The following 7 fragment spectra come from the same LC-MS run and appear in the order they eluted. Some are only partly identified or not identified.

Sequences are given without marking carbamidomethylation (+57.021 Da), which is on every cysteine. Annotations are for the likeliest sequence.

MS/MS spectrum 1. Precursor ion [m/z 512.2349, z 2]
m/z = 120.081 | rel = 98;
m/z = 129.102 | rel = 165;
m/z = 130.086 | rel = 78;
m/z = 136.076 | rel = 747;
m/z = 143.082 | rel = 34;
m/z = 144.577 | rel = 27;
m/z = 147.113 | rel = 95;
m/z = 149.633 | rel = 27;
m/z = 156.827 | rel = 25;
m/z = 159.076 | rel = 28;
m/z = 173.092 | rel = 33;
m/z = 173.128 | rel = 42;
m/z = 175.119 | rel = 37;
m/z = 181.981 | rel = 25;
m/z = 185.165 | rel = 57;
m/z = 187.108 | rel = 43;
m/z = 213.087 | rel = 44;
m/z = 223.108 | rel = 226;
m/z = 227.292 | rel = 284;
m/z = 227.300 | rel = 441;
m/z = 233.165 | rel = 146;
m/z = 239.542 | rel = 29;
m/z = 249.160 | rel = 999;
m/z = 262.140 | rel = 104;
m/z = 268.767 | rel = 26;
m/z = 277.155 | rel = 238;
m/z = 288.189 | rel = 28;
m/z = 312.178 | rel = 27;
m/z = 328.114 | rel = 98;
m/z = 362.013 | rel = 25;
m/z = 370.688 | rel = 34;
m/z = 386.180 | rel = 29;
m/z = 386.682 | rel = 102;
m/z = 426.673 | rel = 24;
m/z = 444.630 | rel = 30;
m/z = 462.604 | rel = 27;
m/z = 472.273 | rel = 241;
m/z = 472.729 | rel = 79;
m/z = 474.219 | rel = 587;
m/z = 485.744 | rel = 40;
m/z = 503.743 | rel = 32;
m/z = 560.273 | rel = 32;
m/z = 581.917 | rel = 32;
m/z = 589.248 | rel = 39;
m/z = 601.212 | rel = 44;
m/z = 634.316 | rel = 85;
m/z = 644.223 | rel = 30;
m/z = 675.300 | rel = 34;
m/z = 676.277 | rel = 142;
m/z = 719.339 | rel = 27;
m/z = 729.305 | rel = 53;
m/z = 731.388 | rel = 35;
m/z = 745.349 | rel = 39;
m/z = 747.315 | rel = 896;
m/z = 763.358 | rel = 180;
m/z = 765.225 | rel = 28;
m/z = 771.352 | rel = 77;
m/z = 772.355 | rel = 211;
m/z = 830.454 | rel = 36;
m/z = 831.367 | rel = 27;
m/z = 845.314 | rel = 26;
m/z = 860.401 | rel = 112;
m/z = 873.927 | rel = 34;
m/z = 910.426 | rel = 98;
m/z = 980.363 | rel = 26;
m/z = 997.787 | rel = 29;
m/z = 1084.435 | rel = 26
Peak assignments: {"249.160": "a2", "747.315": "y7", "136.076": "immonium Y", "474.219": "y4", "277.155": "b2", "129.102": "y1-H2O", "676.277": "y6", "860.401": "y8", "262.140": "y2", "328.114": "internal-DPD", "147.113": "y1", "130.086": "y1-NH3", "729.305": "y7-H2O", "213.087": "internal-DP", "589.248": "y5", "159.076": "internal-AS"}
First choice: YIASDPDDK
Conf.: 99%
Competing matches: none in contention

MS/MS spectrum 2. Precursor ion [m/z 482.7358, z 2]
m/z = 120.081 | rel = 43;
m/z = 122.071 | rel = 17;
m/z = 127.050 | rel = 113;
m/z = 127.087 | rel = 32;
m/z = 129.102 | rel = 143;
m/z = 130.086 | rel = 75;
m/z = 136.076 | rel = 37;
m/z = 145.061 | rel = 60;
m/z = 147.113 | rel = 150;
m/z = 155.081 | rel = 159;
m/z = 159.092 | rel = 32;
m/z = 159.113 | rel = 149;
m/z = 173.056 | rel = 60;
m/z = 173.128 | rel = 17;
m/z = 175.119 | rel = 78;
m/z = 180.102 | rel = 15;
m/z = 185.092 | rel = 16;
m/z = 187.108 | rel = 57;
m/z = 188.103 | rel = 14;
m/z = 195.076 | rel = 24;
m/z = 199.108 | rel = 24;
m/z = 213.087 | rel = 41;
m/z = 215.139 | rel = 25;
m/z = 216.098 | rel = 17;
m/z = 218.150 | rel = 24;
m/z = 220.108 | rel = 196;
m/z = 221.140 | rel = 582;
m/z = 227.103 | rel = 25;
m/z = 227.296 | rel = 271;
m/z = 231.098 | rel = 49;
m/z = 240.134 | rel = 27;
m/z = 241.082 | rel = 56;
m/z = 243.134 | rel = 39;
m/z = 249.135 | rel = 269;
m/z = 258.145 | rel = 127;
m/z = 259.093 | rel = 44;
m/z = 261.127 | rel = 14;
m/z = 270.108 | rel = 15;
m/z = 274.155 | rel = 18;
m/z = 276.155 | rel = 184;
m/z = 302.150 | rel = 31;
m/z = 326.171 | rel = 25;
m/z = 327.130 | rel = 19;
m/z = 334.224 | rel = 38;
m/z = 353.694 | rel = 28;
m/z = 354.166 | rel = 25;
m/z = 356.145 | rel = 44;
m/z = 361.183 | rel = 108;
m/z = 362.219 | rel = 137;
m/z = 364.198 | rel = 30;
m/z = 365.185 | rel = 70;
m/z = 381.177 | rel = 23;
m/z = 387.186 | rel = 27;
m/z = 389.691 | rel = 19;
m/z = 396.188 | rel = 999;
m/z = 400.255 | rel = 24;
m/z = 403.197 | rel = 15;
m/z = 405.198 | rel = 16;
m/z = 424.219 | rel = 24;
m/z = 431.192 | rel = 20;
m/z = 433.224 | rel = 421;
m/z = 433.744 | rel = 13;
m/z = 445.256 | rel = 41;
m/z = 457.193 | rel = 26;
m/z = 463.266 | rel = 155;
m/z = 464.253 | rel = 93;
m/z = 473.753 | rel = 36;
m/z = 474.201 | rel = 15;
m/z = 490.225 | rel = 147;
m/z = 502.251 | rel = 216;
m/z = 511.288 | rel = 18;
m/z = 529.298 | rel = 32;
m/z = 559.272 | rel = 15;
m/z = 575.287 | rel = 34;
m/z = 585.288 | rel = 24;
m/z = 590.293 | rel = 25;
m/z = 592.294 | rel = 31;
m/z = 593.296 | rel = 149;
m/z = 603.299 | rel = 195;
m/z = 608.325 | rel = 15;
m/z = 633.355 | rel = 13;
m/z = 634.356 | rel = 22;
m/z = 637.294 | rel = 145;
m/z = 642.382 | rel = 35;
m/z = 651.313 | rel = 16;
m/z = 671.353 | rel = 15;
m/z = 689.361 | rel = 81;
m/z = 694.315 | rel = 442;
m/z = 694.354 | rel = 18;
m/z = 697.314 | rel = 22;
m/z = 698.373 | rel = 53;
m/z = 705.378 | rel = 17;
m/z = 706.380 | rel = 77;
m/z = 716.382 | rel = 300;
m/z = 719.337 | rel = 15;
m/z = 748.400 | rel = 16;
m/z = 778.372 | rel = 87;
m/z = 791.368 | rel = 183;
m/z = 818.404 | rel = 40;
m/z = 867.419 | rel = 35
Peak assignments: {"147.113": "y1", "593.296": "y5", "129.102": "y1-H2O", "464.253": "y4", "706.380": "y6", "130.086": "y1-NH3", "365.185": "y3", "241.082": "b2-H2O", "231.098": "a2", "259.093": "b2", "818.404": "y7-NH3", "642.382": "y6-CH4SO", "575.287": "y5-H2O", "529.298": "y5-CH4SO", "353.694": "y6 2+", "354.166": "b3-H2O", "400.255": "y4-CH4SO", "218.150": "y2"}
First choice: EEIEVM[Oxidation]AK
Conf.: 90%
Competing matches: none in contention
Probably mixed in: GDPGFEGER (2+, m/z 482.21): b2 173.056, y1 175.119, b3 270.108, b4 327.130, y3 361.183, b5 474.201, y4 490.225, y5 637.294, y6 694.315, y7 791.368

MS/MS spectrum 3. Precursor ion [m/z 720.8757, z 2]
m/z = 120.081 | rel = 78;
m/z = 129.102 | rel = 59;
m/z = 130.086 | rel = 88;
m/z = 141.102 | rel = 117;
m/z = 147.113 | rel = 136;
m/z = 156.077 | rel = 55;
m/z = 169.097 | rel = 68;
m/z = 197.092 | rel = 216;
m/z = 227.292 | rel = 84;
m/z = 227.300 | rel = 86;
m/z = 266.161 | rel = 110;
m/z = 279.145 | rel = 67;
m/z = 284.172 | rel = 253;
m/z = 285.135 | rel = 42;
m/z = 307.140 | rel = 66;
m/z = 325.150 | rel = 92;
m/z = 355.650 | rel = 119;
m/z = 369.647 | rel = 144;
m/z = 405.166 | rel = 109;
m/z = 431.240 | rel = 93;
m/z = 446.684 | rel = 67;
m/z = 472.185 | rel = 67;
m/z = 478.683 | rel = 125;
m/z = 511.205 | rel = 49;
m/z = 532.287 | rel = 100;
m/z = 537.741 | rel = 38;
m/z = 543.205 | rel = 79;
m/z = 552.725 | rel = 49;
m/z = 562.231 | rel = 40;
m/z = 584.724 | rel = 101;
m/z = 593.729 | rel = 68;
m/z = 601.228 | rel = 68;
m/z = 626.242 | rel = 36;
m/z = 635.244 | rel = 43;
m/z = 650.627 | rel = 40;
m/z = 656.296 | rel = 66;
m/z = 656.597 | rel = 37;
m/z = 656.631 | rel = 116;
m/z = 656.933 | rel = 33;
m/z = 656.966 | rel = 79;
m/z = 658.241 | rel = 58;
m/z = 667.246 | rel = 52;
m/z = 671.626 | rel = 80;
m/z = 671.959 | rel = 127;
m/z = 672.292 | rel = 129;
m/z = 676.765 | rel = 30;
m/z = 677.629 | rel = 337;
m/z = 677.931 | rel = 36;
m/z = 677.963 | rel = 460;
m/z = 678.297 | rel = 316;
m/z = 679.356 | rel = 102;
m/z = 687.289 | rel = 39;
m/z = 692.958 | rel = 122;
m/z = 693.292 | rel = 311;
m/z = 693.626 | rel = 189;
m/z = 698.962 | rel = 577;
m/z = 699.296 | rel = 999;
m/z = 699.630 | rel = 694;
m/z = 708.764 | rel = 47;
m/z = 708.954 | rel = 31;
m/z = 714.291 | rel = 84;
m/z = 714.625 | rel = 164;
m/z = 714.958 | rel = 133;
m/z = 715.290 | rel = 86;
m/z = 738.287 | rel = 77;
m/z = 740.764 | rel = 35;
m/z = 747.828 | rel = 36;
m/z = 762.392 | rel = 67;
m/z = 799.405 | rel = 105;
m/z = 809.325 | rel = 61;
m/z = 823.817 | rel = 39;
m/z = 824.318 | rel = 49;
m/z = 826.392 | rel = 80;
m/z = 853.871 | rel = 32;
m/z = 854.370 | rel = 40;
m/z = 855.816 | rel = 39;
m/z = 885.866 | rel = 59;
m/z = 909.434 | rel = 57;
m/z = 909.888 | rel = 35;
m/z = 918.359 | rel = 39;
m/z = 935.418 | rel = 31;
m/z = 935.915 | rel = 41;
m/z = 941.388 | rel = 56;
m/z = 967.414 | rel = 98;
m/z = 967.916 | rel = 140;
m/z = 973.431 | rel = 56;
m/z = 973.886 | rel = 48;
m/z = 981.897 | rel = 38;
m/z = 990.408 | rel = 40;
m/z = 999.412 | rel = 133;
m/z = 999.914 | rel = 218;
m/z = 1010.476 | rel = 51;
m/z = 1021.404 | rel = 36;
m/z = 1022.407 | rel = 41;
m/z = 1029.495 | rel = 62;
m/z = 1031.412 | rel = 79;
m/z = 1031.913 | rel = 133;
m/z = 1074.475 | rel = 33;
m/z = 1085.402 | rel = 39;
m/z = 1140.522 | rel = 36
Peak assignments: none
First choice: none found

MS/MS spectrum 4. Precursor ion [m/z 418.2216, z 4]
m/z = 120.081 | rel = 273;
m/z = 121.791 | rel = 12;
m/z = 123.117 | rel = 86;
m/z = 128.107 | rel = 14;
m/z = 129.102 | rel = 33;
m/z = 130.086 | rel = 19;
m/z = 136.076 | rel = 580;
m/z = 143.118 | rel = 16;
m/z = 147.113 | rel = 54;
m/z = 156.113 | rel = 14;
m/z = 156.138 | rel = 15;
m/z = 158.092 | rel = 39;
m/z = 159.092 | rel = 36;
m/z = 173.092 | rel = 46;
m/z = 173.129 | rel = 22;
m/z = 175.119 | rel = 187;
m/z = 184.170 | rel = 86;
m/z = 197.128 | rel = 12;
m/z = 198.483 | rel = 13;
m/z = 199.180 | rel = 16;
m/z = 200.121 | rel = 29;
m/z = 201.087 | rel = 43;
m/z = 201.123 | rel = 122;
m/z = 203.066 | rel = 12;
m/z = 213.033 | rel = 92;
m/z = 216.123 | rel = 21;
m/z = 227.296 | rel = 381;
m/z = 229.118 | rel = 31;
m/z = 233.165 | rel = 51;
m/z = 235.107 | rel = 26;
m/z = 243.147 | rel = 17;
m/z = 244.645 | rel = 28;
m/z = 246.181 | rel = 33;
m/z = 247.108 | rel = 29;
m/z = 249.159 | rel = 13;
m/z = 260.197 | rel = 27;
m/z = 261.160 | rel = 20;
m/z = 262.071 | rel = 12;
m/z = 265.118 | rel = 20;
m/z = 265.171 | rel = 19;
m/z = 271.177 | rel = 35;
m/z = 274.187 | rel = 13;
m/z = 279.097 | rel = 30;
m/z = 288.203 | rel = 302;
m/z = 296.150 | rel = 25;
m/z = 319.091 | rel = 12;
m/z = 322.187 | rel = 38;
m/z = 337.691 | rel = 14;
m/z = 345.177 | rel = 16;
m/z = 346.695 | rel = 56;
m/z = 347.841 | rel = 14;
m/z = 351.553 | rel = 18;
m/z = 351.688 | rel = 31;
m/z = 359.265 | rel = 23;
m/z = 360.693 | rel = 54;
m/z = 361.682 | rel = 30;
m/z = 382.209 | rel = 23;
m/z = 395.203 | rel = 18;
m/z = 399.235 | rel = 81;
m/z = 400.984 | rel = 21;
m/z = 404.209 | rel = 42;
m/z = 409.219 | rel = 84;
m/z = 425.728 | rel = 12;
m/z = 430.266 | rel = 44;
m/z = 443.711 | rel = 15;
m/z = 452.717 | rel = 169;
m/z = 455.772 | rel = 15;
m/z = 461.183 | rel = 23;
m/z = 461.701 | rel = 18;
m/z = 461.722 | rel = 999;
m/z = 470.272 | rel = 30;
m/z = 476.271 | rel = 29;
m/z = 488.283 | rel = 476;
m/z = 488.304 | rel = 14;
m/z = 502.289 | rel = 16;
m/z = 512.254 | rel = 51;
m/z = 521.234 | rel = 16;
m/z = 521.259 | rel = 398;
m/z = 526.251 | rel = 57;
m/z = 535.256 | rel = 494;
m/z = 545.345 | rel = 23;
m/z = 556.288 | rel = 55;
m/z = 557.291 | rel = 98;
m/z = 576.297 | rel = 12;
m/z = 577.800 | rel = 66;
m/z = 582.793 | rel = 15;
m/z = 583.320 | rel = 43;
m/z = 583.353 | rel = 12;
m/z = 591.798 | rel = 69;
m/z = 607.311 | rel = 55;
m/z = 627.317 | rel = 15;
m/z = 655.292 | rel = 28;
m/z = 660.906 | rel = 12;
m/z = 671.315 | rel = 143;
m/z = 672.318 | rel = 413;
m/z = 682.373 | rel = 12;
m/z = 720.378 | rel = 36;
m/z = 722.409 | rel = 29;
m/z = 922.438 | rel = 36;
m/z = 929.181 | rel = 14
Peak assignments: {"461.722": "b8 2+", "535.256": "b9 2+", "488.283": "y4", "288.203": "y2", "120.081": "immonium F", "175.119": "y1", "452.717": "b8-H2O 2+", "557.291": "precursor 3+", "399.235": "b3", "591.798": "b10 2+", "526.251": "b9-H2O 2+", "360.693": "b6 2+", "233.165": "internal-FL-CO", "173.092": "internal-AE-CO", "583.320": "b5", "201.087": "internal-AE", "404.209": "b7 2+", "158.092": "y1-NH3", "720.378": "b6", "922.438": "b8", "271.177": "y2-NH3", "351.688": "b6-H2O 2+", "470.272": "y4-H2O", "200.121": "b3 2+", "244.645": "y4 2+", "382.209": "b3-NH3", "261.160": "internal-FL", "395.203": "b7-H2O 2+", "582.793": "b10-H2O 2+", "627.317": "b11 2+", "583.353": "y5-H2O", "203.066": "internal-SD"}
First choice: ERLPSHSDFLAELR
Conf.: 99%
Competing matches: none in contention

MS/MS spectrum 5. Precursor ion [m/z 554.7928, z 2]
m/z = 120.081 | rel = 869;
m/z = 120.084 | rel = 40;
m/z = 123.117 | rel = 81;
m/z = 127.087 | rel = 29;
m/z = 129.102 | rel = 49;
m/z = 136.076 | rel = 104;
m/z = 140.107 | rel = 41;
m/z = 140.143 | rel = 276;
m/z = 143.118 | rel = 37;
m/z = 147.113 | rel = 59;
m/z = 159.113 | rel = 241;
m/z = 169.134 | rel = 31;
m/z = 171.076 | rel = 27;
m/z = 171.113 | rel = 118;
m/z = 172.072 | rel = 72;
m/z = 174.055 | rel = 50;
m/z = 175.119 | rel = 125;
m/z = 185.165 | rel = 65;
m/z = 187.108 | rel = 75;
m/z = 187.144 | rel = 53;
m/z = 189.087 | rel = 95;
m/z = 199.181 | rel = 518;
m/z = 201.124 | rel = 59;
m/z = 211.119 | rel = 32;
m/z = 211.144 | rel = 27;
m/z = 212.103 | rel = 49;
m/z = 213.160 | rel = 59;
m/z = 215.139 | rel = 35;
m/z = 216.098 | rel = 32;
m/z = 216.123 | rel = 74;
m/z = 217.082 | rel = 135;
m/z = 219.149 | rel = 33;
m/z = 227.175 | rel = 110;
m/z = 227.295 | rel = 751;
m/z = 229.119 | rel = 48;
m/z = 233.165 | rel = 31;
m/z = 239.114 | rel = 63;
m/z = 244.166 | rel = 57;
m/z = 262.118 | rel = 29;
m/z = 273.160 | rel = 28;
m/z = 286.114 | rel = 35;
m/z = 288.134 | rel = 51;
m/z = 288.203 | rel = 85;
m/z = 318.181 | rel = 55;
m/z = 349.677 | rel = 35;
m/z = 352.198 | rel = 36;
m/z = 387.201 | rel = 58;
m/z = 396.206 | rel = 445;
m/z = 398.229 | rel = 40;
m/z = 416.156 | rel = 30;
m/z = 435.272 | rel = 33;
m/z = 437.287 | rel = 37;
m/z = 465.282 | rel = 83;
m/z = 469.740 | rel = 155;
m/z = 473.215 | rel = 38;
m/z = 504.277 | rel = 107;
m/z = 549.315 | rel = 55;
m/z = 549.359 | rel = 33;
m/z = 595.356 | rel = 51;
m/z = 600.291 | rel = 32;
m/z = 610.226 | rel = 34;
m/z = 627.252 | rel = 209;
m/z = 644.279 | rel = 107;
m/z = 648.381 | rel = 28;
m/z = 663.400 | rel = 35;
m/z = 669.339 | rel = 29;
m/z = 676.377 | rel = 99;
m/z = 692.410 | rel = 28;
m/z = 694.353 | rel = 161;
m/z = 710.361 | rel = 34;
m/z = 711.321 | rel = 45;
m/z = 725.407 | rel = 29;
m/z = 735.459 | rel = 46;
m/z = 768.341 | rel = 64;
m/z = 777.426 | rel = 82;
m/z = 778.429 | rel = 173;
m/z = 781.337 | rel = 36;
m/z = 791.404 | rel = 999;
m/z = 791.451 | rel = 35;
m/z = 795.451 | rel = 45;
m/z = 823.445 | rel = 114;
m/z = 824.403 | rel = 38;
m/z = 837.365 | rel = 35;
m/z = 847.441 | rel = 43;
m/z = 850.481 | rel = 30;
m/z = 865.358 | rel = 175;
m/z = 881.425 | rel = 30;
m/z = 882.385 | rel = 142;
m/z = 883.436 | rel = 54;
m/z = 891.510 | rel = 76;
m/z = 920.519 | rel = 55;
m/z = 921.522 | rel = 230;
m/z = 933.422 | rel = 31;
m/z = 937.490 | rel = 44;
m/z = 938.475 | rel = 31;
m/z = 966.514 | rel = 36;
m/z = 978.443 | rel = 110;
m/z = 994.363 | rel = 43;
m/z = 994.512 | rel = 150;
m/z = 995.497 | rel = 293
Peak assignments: {"791.404": "y6", "120.081": "immonium F", "396.206": "y6 2+", "694.353": "y5", "469.740": "y7 2+", "171.113": "b2", "147.113": "y1", "387.201": "y6-H2O 2+", "318.181": "b3", "129.102": "y1-H2O", "143.118": "a2", "938.475": "y7"}
First choice: GLFPERDFK
Conf.: 85%
Competing matches: none in contention

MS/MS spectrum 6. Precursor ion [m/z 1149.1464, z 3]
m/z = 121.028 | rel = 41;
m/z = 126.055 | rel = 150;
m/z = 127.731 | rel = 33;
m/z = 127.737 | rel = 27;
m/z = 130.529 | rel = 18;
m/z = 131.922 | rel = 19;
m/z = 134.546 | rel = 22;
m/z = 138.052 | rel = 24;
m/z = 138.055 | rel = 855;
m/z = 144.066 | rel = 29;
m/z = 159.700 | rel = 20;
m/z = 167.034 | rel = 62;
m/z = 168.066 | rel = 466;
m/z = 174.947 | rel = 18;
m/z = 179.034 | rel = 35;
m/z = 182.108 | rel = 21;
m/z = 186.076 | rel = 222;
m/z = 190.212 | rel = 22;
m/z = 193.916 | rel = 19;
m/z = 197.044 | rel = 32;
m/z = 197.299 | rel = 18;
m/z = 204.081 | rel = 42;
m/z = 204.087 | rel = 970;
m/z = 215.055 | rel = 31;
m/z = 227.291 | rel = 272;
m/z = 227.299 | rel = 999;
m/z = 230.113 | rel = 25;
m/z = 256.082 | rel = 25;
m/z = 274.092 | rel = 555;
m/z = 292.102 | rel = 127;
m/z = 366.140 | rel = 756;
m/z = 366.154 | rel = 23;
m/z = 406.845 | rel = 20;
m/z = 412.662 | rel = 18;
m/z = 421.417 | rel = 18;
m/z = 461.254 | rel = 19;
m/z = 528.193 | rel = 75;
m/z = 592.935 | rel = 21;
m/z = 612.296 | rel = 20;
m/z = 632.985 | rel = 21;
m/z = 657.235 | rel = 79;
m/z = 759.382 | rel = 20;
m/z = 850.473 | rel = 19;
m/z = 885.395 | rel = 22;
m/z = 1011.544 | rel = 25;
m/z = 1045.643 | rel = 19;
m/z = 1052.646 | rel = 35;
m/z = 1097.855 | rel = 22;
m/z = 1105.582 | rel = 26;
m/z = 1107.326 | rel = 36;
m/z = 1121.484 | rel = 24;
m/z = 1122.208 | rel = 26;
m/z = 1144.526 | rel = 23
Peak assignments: none
First choice: no confident match

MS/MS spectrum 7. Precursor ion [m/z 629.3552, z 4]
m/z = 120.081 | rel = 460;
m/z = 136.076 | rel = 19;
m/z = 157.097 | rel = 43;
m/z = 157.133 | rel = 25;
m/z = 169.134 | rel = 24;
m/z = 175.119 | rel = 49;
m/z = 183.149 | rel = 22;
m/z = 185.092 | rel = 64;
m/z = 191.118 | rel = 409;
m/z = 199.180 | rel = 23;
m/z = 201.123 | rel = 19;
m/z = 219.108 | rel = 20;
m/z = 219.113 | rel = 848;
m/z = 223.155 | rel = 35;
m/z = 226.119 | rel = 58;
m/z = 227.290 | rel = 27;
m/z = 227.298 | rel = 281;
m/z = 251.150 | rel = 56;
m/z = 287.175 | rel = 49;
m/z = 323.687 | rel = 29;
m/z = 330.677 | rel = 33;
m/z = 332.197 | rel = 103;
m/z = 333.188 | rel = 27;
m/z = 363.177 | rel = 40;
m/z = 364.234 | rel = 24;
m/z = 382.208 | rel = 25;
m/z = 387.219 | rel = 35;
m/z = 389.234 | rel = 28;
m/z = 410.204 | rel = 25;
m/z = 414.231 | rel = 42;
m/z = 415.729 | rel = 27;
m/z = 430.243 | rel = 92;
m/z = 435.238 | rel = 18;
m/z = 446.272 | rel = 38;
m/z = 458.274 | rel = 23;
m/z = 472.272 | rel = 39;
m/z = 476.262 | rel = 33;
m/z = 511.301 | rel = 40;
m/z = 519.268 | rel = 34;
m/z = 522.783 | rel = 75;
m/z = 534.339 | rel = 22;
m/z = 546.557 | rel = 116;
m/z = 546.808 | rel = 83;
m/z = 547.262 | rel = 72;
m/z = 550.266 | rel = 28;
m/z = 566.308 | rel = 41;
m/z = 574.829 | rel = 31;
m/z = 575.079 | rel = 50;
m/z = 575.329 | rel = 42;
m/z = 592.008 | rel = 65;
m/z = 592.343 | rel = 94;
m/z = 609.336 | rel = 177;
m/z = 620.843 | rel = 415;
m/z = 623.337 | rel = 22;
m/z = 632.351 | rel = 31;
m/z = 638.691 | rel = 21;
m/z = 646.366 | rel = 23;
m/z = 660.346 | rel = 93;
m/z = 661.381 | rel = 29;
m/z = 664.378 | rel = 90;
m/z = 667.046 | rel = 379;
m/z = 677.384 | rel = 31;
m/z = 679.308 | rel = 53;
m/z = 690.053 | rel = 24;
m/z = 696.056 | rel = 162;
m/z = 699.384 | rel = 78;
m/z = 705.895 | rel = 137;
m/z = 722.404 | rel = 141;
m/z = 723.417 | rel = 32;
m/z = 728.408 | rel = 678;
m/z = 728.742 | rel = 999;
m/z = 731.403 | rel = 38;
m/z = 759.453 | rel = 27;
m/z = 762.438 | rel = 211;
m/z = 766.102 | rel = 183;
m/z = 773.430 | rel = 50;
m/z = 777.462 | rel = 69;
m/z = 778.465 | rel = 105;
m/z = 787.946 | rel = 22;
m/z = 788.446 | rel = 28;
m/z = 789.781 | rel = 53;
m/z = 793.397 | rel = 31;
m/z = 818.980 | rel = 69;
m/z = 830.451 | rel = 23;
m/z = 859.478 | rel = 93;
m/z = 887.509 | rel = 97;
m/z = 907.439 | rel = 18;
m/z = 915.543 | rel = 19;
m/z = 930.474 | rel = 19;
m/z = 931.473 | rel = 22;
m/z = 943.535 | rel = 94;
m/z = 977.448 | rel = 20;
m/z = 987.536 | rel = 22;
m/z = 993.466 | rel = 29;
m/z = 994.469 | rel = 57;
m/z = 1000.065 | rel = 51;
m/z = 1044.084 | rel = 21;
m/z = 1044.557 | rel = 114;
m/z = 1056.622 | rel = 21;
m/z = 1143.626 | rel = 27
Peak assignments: {"728.742": "y20 3+ iso1", "219.113": "b2", "728.408": "y20 3+", "120.081": "immonium F", "620.843": "y11 2+", "191.118": "a2", "667.046": "y18 3+", "762.438": "y14 2+", "766.102": "y21 3+", "609.336": "y5", "696.056": "y19 3+", "705.895": "y13 2+", "546.557": "y20 4+", "1044.557": "y9", "332.197": "b3", "887.509": "y16 2+", "592.343": "y16 3+ iso1", "859.478": "y7", "660.346": "internal-PSPQHI", "430.243": "y7 2+", "546.808": "y20 4+ iso1", "522.783": "y9 2+", "547.262": "internal-PSPQH", "818.980": "y15 2+", "592.008": "y16 3+", "185.092": "internal-PS", "226.119": "internal-PQ", "789.781": "y22 3+", "1000.065": "y18 2+", "575.079": "y21 4+ iso1", "175.119": "y1", "157.097": "internal-VG", "575.329": "y21 4+ iso2", "414.231": "y11 3+", "363.177": "internal-PQH", "446.272": "y4", "519.268": "internal-PVGQH", "476.262": "internal-PQHI", "677.384": "y12 2+", "632.351": "internal-PVGQHI", "574.829": "y21 4+", "333.188": "y3", "1143.626": "y10", "382.208": "internal-PVGQ", "410.204": "internal-PSPQ", "646.366": "internal-PQHILG", "987.536": "y8", "136.076": "immonium Y", "201.123": "internal-LS"}
First choice: FALPSPQHILGLPVGQHIYLSAR
Conf.: 99%
Competing matches: none in contention
Probably mixed in: HLIATQLLSNLEDIM[Oxidation]R (3+, m/z 628.34): b2 251.150, b3 364.234, y3 435.238, y4 550.266, b6 664.378, y5 679.308, b7 777.462, y8 993.466

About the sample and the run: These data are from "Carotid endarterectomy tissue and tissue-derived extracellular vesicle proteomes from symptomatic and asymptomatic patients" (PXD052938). Organism(s): Homo sapiens. Tissue was pulverised and extracted in RIPA buffer. EVs were isolated by collagenase digestion, size exclusion chromatography and density gradient ultracentrifugation. Digestion used the PreOmics iST kit (Lys-C/trypsin). Label-free LC-MS/MS was run on an Orbitrap Exploris 480. Digestion protease: trypsin. Note that the data were acquired on Orbitrap Exploris 480 with HCD fragmentation.